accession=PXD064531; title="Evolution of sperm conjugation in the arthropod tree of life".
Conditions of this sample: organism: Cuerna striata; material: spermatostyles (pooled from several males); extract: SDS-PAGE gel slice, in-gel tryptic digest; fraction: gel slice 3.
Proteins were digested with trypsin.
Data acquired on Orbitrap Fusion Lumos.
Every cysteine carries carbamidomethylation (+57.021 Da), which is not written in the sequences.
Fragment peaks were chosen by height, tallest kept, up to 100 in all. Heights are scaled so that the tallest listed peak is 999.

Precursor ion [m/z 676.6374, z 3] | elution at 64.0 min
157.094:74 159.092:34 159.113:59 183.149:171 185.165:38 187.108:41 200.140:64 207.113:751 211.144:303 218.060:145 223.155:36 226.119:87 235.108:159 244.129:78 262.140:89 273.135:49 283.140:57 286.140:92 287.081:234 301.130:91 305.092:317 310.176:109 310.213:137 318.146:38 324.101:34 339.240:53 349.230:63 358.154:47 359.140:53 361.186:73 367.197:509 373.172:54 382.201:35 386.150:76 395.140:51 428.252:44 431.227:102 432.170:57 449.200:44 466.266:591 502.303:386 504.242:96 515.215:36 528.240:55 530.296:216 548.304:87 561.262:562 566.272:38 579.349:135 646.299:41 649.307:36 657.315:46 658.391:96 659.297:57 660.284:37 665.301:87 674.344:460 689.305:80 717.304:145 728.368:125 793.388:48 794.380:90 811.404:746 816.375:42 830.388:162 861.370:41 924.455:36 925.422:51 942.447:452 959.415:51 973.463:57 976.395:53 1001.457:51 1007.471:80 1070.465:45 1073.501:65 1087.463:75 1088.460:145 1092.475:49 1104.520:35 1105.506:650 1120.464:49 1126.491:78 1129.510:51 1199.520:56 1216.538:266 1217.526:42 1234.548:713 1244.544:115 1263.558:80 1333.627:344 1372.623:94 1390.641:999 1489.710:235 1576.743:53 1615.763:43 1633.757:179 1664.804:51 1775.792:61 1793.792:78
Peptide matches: {"AYCGSVGVEYMHIGNQDK": "99%"}
Modified residues: only the fixed ones
Precursor error: +1.3 ppm
Intensity explained: 58%
Bond coverage: 14 of 17
Observed mass: 2026.890 Da
Order taken from the database: A1-Y2, N15-Q16, D17-K18
Marked peaks: 1390.641 y12, 207.113 a2, 811.404 y7, 1234.548 y10, 1105.506 y9, 561.262 y5, 674.344 y6, 942.447 y8, 1333.627 y11, 305.092 int(CGS), 1216.538 y10-18, 1489.710 y13, 287.081 int(CGS-18), 1633.757 y15, 235.108 b2, 218.060 int(CG), 504.242 y4, 1372.623 y12-18, 286.140 int(GVE), 794.380 y7-17, 262.140 y2, 1793.792 y16, 244.129 y2-18, 1775.792 y16-18, 159.113 int(SV-28), 432.170 int(YMH), 373.172 y3-17, 1576.743 y14, 395.140 b3, 925.422 y8-17, 793.388 y7-18, 657.315 y6-17, 449.200 int(GVEY), 1615.763 y15-18, 1217.526 y10-17, 187.108 int(SV), 324.101 int(YC)